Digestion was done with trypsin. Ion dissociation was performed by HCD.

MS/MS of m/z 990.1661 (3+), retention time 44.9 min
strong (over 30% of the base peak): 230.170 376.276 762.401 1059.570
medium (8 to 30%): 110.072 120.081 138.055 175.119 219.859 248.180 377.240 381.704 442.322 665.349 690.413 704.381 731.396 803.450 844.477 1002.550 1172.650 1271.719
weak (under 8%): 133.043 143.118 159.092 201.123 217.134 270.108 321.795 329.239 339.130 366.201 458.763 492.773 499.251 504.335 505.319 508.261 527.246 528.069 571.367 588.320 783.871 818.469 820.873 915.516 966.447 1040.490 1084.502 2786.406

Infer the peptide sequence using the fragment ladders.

For the precursor at m/z 990.1661 in charge state 3+, the neutral mass is 2967.476 Da.

y series (read from the C-terminus; start 19.018, water plus a proton):
y1 376.276: +357.258 = K(+229.16)
y2 505.319: +129.043 = E
y3 665.349: +160.030 = C(+57.02)
y4 762.401: +97.052 = P
y6 1040.490: +278.089 = possibly D + Y, or F + M, or M + M(+15.99) (order not shown)
Mass difference, last y ion to MH+: 1927.99 = residues left unassigned

b-ion series, N-terminus onward, starting at 1.007 (a proton):
b1 329.239: +328.232 = V with the terminal +229.16
b2 442.322: +113.083 = L/I
b3 571.367: +129.045 = E
b4 731.396: +160.029 = C(+57.02)
b5 844.477: +113.081 = L/I
b6 915.516: +71.039 = A
b7 1002.550: +87.034 = S
b8 1059.570: +57.020 = G
b9 1172.650: +113.080 = L/I
b10 1271.719: +99.069 = V

b 1271.719 plus y 1040.490 differs from the neutral mass plus two protons by 657.28 = residues left unassigned

These singly charged ions give only part of the sequence: [TMT6plex]-VLEC[Carbamidomethyl]LASGLV<657.28><278.089>PC[Carbamidomethyl]EK[TMT6plex]. Leu and Ile weigh the same, so both are written L.

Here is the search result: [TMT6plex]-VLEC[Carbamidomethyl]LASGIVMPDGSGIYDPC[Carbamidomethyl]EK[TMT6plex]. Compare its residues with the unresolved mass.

- MPDGSGI: calculated 657.279, observed 657.28
- YD: calculated 278.090, observed 278.089
The peptide's calculated mass is 2967.480 Da.

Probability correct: 99%
Matched peaks:
133.04: immonium C(cam)
230.17: cleaved tag
270.11: internal PDG
329.24: b1
376.28: y1
381.70: y4^2+
442.32: b2
505.32: y2
527.25: internal PDGSGI
571.37: b3
665.35: y3
731.40: b4
762.40: y4
783.87: y12^2+
844.48: b5
915.52: b6
1002.55: b7
1040.49: y6
1059.57: b8
1172.65: b9
1271.72: b10
Further peaks fit a co-eluting peptide: [TMT6plex]-DYPVVSIEDPFDQDDWGAWQK[TMT6plex] (3+), giving y2 504.34, b2 508.26, y3 690.41, b4 704.38, b5 803.45, y5 818.47